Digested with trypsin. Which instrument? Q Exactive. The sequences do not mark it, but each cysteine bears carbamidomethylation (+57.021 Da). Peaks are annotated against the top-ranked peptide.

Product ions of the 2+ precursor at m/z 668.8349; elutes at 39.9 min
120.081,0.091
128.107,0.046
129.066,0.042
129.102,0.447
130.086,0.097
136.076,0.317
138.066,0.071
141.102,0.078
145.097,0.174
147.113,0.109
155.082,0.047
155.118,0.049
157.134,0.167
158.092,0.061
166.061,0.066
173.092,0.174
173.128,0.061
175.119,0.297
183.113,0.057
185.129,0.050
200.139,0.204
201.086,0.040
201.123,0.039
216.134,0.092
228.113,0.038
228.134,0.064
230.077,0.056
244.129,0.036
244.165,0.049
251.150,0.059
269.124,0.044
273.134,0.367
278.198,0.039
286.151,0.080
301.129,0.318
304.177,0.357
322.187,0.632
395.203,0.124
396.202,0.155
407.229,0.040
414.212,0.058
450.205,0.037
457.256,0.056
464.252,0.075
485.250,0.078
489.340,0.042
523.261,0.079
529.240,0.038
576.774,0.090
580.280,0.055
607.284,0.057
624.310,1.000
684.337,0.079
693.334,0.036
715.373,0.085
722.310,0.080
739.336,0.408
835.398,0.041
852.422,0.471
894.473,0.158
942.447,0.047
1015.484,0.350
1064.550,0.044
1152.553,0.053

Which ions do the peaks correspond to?
y5+ (624.310), b3+ (322.187), y7+ (852.422), y6+ (739.336), internal HY-CO (273.134), b3-H2O+ (304.177), y8+ (1015.484), internal HY (301.129), immonium Y (136.076), y1+ (175.119), a2+ (157.134), y9++ (576.774), y2-NH3+ (286.151), y6-NH3+ (722.310), y4+ (523.261), b4+ (485.250), y1-NH3+ (158.092), internal IH (251.150), internal IHY (414.212), y5-NH3+ (607.284), a4+ (457.256), y9+ (1152.553), b2+ (185.129), y7-NH3+ (835.398), internal HYLN[+0.9840] (529.240)

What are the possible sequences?
AIHYLN[+0.9840]TGYQR
Chance of being right: 0.99